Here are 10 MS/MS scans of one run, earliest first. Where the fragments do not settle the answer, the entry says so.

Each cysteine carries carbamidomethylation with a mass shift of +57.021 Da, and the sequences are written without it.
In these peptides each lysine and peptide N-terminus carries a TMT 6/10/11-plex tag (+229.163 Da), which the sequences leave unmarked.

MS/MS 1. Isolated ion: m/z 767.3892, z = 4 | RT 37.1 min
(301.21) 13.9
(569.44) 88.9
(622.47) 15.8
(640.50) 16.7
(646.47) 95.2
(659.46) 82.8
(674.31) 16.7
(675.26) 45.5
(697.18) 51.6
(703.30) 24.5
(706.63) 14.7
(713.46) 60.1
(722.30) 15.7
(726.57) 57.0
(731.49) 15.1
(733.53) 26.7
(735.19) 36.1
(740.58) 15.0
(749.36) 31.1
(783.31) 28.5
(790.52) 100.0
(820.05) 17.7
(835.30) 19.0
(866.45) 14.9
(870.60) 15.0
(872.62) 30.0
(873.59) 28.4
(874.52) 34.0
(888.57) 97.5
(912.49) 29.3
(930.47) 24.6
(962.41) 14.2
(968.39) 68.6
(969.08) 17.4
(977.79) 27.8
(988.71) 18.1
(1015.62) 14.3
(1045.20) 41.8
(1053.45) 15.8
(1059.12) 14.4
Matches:
* GDRGENGSP[Oxidation]GAPGAP[Oxidation]GHPGPP[Oxidation]GPVGPSGK (prob. 20%)
* GDRGENGSP[Oxidation]GAPGAP[Oxidation]GHP[Oxidation]GPPGPVGPSGK (prob. 5%)
These differ only in where the modification sits.
Observed mass: 3065.528 Da
Fragment annotation, assuming the first: y5 at 674.31; y7 at 870.60; y10 2+ at 569.44; y12 2+ at 646.47; y16 2+ at 835.30; y18 2+ at 912.49; b11 2+ at 622.47; b14 2+ at 735.19; b16 2+ at 820.05; b17 2+ at 888.57

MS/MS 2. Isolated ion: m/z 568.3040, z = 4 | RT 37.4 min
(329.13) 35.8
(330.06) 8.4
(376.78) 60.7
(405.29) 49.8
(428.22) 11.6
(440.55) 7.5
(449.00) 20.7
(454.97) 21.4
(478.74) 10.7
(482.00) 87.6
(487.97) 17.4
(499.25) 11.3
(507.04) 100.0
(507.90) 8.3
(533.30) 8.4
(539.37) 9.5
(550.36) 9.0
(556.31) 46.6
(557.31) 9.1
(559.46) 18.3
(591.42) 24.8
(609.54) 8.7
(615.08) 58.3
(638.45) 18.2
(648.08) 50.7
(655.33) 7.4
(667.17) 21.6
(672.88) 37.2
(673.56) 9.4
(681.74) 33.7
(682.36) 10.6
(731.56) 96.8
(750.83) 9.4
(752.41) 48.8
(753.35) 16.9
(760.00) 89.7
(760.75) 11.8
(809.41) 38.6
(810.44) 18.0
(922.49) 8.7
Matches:
* HGNRGEP[Oxidation]GPAGSVGPVGAVGPR (prob. 65%)
Observed mass: 2269.187 Da
Fragment annotation: y3 at 329.13; y4 at 428.22; y5 at 499.25; y6 at 556.31; y7 at 655.33; y8 at 752.41; y9 at 809.41; y9 2+ at 405.29; b6 2+ at 440.55; b11 2+ at 638.45; b12 2+ at 681.74; b13 2+ at 731.56; b14 2+ at 760.00; b14 3+ at 507.04; b17 3+ at 591.42; b18 3+ at 615.08; b19 3+ at 648.08; b20 3+ at 667.17; b12-H2O 2+ at 672.88; b14-H2O 2+ at 750.83; y10 2+ or b12 3+ at 454.97; y6 isotope at 557.31; y8 isotope at 753.35; y9 isotope at 810.44

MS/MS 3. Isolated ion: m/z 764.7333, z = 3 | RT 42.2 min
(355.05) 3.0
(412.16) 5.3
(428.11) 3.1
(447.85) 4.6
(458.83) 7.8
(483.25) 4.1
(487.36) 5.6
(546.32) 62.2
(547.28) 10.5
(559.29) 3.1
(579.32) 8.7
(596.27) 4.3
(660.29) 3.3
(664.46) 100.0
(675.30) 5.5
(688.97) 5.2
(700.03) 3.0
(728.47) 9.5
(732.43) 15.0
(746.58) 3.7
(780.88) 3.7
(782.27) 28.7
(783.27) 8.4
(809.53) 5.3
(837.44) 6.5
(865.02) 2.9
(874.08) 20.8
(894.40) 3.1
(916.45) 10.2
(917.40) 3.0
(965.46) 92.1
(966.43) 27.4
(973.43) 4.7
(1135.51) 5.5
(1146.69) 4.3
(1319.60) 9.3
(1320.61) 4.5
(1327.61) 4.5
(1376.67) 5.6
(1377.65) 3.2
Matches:
* VGPP[Oxidation]GP[Oxidation]AGAP[Oxidation]GP[Oxidation]AGP[Oxidation]AGEP[Oxidation]GK (prob. 45%)
* VGP[Oxidation]P[Oxidation]GPAGAP[Oxidation]GP[Oxidation]AGP[Oxidation]AGEP[Oxidation]GK (prob. 25%)
These differ only in where the modification sits.
Observed mass: 2291.178 Da
Fragment annotation, assuming the first: y3 at 546.32; y4 at 675.30; y5 at 732.43; y7 at 916.45; y7 2+ at 458.83; y8 at 973.43; y8 2+ at 487.36; y10 2+ at 579.32; y12 at 1327.61; y12 2+ at 664.46; y13 2+ at 700.03; y14 2+ at 728.47; b3 at 483.25; b4 at 596.27; b7 at 837.44; b8 at 894.40; b9 at 965.46; b11 at 1135.51; b13 at 1319.60; b13 2+ at 660.29; b14 at 1376.67; b14 2+ at 688.97; b16 2+ at 780.88; b18 2+ at 874.08; b11-H2O 2+ at 559.29; b18-H2O 2+ at 865.02; y3 isotope at 547.28; y7 isotope at 917.40; b9 isotope at 966.43; b13 isotope at 1320.61; b14 isotope at 1377.65

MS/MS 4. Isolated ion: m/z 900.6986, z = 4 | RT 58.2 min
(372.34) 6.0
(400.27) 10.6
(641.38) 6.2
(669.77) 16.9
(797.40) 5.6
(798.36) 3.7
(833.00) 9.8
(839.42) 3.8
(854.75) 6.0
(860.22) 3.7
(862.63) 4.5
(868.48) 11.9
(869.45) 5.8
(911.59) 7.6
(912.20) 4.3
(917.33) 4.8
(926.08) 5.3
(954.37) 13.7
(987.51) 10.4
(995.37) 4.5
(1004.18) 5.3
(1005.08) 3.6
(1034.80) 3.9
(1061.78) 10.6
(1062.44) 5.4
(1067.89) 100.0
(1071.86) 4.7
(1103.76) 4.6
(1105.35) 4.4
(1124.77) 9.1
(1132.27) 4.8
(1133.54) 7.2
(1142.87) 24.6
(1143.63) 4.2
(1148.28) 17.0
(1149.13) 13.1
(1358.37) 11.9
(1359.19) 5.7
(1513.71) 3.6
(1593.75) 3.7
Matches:
* GIP[Oxidation]GAVGAP[Oxidation]GPAGASGDRGEAGAAGPSGPAGPRGSP[Oxidation]GER (prob. 30%)
Observed mass: 3598.765 Da
Fragment annotation: y19 2+ at 833.00; y21 2+ at 926.08; y23 2+ at 1061.78; y25 2+ at 1133.54; y33 3+ at 954.37; y34 3+ at 987.51; y38 3+ at 1105.35; b2 at 400.27; b5 at 641.38; b8 at 868.48; b24 2+ at 1103.76; b25 2+ at 1132.27; b38 3+ at 1142.87; y25-H2O 2+ at 1124.77; a2 at 372.34; y22 3+ or y14 2+ at 669.77; b23 2+ or y37 3+ at 1067.89; b8 isotope at 869.45

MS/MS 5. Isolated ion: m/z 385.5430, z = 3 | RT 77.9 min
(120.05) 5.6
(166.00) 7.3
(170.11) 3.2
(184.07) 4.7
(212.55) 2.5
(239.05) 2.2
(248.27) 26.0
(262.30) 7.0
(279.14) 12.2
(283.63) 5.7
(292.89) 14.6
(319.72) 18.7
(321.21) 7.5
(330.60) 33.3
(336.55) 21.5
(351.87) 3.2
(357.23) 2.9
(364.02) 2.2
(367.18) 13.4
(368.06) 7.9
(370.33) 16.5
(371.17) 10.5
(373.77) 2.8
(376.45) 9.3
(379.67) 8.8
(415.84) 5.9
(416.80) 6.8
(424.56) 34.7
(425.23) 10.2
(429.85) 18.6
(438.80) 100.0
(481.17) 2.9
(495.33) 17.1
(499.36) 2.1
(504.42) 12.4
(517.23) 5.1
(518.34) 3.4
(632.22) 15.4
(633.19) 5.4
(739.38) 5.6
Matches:
* HGVDTHLF (prob. 99%)
Mods: only the fixed ones; From protein: Alpha-1-syntrophin (Snta1, Q61234); Observed mass: 1153.607 Da; Peptide ends: one end was not made by the enzyme
Fragment annotation: y1 at 166.00; y2 at 279.14; y4 at 517.23; y5 at 632.22; b1 at 367.18; b1 2+ at 184.07; b2 2+ at 212.55; b3 2+ at 262.30; b4 2+ at 319.72; b5 at 739.38; b5 2+ at 370.33; b6 2+ at 438.80; b6 3+ at 292.89; b7 3+ at 330.60; y6-H2O 2+ at 357.23; b6-H2O 2+ at 429.85; b7 2+ or a3 at 495.33; parent-H2O 3+ at 379.67; imm F at 120.05; y5 isotope at 633.19

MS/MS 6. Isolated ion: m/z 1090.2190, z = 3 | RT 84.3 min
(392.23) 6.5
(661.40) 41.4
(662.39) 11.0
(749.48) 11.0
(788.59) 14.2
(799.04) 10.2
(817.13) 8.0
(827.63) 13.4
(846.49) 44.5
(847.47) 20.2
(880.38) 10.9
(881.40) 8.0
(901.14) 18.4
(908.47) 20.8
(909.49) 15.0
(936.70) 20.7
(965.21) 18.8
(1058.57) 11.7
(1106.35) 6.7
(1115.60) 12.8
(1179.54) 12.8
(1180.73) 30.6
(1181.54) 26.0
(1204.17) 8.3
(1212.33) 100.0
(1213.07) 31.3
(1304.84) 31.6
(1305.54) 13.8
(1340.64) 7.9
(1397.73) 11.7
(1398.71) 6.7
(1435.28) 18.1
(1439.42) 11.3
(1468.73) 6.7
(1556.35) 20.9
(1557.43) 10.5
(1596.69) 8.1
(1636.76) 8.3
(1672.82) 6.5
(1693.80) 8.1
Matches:
* GNP[Oxidation]GSRGENGPTGAVGFAGPQGP[Oxidation]DGQP[Oxidation]GVK (prob. 30%)
Observed mass: 3267.635 Da
Fragment annotation: y8 at 1058.57; y9 at 1115.60; y11 at 1340.64; y12 at 1397.73; y13 at 1468.73; y15 at 1672.82; b14 2+ at 749.48; b15 at 1596.69; b15 2+ at 799.04; b16 2+ at 827.63; b17 2+ at 901.14; b18 2+ at 936.70; b19 2+ at 965.21; b22 2+ at 1106.35; b16-NH3 at 1636.76

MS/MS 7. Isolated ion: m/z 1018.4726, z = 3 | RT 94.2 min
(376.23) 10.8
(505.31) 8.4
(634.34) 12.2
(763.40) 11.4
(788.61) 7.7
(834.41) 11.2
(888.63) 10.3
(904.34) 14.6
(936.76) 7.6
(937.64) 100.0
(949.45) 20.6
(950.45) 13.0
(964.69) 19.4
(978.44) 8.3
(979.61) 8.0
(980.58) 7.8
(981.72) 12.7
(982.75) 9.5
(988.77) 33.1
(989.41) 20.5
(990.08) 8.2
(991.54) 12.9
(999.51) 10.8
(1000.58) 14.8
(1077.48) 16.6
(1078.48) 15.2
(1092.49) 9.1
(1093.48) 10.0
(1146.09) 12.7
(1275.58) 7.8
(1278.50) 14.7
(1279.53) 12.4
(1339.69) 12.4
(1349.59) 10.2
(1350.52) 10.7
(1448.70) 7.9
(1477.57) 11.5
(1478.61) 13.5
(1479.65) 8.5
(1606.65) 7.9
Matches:
* CEQEQSTGEAQGAEQLQDAEEEK with an M+1 precursor (prob. 50%)
* CEQEQSTGEAQ[Deamidated]GAEQLQDAEEEK (prob. 10%)
* CEQEQSTGEAQGAEQ[Deamidated]LQDAEEEK (prob. 10%)
* CEQEQSTGEAQGAEQLQ[Deamidated]DAEEEK (prob. 10%)
From protein: Thioredoxin-related transmembrane protein 4 (Tmx4, Q8C0L0); Observed mass: 3052.396 Da (M+1 peak)
Fragment annotation, assuming the first: y1 at 376.23; y2 at 505.31; y3 at 634.34; y4 at 763.40; y5 at 834.41; y6 at 949.45; y7 at 1077.48; y12 2+ at 788.61; b5 at 904.34; b6 at 991.54; b7 at 1092.49; b9 at 1278.50; b10 at 1349.59; b11 at 1477.57; b16 2+ at 988.77; y6 isotope at 950.45; b9 isotope at 1279.53; b10 isotope at 1350.52

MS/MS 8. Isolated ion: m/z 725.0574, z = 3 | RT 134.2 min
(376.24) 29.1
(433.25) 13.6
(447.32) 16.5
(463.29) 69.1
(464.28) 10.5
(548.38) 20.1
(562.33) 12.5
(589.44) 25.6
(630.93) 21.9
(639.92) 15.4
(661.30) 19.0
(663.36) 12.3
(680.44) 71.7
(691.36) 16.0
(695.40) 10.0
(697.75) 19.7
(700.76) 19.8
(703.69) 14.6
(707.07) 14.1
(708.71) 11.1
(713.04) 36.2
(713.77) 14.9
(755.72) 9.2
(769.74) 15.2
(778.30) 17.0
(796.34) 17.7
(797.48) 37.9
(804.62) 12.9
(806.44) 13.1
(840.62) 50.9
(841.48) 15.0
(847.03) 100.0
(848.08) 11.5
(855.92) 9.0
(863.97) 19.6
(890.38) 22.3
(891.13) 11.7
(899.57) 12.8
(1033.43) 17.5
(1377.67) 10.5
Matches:
* STGGAP[Oxidation]TFNVTVTM[Oxidation]TAK (prob. 35%)
Observed mass: 2172.150 Da
Fragment annotation: y1 at 376.24; y2 at 447.32; y4 at 695.40; y5 at 796.34; b10 2+ at 589.44; b11 2+ at 639.92; b12 at 1377.67; b15 2+ at 863.97; b16 2+ at 899.57; b11-H2O 2+ at 630.93; b12-H2O 2+ at 680.44; b14-H2O 2+ at 804.62; y3 or y8 2+ at 548.38

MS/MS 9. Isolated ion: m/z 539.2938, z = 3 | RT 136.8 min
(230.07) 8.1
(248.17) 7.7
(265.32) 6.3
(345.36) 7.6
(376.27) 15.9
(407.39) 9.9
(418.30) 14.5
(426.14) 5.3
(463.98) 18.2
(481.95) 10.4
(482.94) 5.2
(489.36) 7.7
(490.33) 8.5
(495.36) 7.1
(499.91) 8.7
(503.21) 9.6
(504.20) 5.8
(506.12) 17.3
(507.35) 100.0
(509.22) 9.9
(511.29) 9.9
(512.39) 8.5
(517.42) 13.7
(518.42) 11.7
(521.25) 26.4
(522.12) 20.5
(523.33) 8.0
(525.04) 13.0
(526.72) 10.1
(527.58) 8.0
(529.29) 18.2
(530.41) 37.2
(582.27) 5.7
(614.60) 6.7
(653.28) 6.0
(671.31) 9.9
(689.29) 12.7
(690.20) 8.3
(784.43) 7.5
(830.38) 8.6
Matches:
* VGPVACLCPGLSR with an M+1 precursor (prob. 70%)
Observed mass: 1614.860 Da (M+1 peak)
Fragment annotation: y5 at 529.29; y5 2+ at 265.32; y6 at 689.29; y6 2+ at 345.36; y8 2+ at 481.95; y9 2+ at 517.42; b4 at 582.27; b5 at 653.28; b6 2+ at 407.39; b7 2+ at 463.98; y5-H2O at 511.29; y7-H2O at 784.43

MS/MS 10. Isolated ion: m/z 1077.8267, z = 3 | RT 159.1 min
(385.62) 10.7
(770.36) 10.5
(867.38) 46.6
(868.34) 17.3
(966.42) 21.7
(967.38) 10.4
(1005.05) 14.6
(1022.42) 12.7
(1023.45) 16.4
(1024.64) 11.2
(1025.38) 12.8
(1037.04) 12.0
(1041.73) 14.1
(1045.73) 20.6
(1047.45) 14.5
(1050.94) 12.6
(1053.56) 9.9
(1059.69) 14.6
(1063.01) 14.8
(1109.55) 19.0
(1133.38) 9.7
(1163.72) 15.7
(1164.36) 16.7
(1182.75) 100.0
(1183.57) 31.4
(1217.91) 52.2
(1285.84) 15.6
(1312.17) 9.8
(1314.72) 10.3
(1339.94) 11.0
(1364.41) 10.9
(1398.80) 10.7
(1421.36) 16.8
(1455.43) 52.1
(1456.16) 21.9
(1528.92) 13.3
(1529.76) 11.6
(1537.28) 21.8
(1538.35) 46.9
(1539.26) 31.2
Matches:
* CN[Deamidated]FTDVSECQYTVTGLSPGDRYEFR (prob. 35%)
* CNFTDVSECQ[Deamidated]YTVTGLSPGDRYEFR (prob. 20%)
* CNFTDVSECQYTVTGLSPGDRYEFR with an M+1 precursor (prob. 20%)
Observed mass: 3230.458 Da
Fragment annotation, assuming the first: y5 at 770.36; y5 2+ at 385.62; y17 2+ at 1025.38; y19 2+ at 1133.38; y20 2+ at 1182.75; y23 2+ at 1364.41; b16 2+ at 1053.56; b23 2+ at 1455.43; y6-H2O at 867.38; y8-NH3 at 1022.42; y9-NH3 at 1109.55

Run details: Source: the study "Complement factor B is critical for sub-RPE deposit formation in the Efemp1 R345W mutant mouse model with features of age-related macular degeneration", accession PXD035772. The sample is from Mus musculus. Proteolytic enzyme: trypsin. Acquisition details: instrument Orbitrap Fusion Lumos, fragmentation CID. Fragment masses are of low resolution, good to about 0.5 m/z.